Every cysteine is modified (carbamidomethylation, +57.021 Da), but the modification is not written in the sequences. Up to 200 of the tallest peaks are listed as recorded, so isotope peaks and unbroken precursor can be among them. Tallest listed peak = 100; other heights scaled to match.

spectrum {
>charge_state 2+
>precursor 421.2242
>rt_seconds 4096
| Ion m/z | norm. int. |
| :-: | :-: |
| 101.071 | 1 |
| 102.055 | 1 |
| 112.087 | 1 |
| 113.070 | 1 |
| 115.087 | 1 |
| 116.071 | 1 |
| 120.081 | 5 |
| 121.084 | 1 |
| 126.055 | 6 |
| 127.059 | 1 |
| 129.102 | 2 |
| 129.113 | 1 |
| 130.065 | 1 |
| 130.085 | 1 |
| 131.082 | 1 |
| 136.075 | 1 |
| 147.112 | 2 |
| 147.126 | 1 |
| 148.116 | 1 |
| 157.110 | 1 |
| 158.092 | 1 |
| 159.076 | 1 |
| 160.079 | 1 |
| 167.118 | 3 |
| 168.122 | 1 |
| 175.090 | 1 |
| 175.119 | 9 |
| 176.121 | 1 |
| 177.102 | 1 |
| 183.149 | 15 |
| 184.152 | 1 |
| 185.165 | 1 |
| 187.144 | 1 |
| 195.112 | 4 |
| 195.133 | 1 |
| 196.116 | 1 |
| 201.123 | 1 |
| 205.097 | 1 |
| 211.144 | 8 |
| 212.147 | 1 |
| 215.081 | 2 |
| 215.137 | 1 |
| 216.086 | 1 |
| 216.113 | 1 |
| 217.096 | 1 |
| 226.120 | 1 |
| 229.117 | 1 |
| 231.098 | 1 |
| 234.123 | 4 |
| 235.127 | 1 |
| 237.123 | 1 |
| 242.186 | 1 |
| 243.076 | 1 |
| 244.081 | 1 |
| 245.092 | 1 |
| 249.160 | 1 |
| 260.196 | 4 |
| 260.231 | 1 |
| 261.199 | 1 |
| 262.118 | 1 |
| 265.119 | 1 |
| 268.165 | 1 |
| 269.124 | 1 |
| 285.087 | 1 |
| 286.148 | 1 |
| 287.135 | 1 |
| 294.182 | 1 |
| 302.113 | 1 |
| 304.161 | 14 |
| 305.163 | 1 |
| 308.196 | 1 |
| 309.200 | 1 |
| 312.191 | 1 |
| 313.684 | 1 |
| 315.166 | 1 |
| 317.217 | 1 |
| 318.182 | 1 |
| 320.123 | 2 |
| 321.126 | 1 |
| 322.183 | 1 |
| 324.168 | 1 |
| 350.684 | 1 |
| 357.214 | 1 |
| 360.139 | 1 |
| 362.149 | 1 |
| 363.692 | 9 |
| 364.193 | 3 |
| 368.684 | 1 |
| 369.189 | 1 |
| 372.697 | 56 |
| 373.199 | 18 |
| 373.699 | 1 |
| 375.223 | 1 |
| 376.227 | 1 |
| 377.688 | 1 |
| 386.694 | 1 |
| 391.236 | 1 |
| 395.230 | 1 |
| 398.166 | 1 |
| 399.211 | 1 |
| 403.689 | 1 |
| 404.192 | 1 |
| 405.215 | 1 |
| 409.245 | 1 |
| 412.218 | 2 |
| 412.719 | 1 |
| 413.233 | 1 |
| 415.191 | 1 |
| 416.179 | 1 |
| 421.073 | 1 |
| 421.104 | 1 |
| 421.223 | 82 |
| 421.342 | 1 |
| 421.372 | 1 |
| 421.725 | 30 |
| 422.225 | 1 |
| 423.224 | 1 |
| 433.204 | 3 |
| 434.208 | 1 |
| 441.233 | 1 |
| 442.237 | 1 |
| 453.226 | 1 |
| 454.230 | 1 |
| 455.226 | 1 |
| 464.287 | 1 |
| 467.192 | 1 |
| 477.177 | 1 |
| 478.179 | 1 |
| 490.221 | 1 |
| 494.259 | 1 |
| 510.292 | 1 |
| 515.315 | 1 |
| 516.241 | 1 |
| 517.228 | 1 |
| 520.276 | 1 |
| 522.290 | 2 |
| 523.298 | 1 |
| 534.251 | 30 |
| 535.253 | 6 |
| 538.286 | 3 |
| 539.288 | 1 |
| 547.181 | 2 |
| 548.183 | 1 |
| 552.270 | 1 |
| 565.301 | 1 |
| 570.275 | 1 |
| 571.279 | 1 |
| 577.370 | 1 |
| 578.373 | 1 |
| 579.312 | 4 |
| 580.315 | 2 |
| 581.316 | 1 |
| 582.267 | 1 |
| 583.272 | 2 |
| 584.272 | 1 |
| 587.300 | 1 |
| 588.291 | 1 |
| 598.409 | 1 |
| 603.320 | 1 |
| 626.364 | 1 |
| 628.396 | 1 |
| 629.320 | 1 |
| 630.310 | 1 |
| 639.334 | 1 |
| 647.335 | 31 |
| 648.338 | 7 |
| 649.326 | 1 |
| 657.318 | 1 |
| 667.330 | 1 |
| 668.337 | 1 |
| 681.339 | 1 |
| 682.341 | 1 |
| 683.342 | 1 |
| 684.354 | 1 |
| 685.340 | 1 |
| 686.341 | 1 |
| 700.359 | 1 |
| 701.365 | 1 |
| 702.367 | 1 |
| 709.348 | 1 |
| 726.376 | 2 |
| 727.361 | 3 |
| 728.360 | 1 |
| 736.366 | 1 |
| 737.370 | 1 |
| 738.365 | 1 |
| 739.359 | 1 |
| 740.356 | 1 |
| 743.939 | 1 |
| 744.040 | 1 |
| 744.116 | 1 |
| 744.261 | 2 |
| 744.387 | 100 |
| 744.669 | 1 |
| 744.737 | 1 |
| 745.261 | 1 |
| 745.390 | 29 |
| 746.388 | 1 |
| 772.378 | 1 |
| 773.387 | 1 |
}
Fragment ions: y_1 175.119 | y_2 304.161 | y_3 433.204 | y_4 534.251 | y_5 647.335 | y_5++ 324.168 | y_6 744.387 | y_6++ 372.697 | b_2 195.112 | b_3 308.196 | b_4 409.245 | b_5 538.286 | b_6 667.330 | y_1-H2O 157.110 | y_1-NH3 158.092 | y_2-H2O 286.148 | y_2-NH3 287.135 | y_3-H2O 415.191 | y_3-NH3 416.179 | y_4-H2O 516.241 | y_4-NH3 517.228 | y_5-H2O 629.320 | y_5-NH3 630.310 | y_5-H2O++ 315.166 | y_6-H2O 726.376 | y_6-NH3 727.361 | y_6-H2O++ 363.692 | b_2-H2O 177.102 | b_4-H2O 391.236 | b_5-H2O 520.276 | a_2 167.118 | a_5 510.292 | a_6 639.334 | parent-H2O++ 412.218 | parent++ 421.223 | int PL-CO 183.149 | int LT-CO 187.144 | int PL 211.144 | int LT 215.137 | int TE 231.098 | int PLT-H2O 294.182 | int PLT 312.191 | int TEE 360.139 | int PLTE 441.233 | int PLTEE 570.275 | imm E 102.055 | imm R-NH3 112.087 | imm R 129.113 | a_2 13C 168.122 | y_1 13C 176.121 | int PL-CO 13C 184.152 | b_2 13C 196.116 | int PL 13C 212.147 | y_2 13C 305.163 | b_3 13C 309.200 | y_6-H2O++ 13C 364.193 | y_6++ 13C 373.199 | y_6++ 13C2 373.699 | parent-H2O++ 13C 412.719 | parent++ 13C 421.725 | parent++ 13C2 422.225 | y_3 13C 434.208 | int PLTE 13C 442.237 | y_4 13C 535.253 | b_5 13C 539.288 | int PLTEE 13C 571.279 | y_5 13C 648.338 | b_6 13C 668.337 | y_6-NH3 13C 728.360
Assignment: PPLTEER
Certainty: 0.99
Modified residues: none | Monoisotopic mass: 840.4341 Da | Precursor error: -0.3 ppm | Bonds covered: 6 of 6 | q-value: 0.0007 | Measured neutral mass: 840.434 Da | Order taken from the database: none

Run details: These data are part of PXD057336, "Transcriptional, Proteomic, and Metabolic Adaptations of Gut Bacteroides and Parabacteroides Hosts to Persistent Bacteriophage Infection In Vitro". Digested with trypsin. The instrument was Orbitrap Exploris 480, and the fragmentation method was HCD.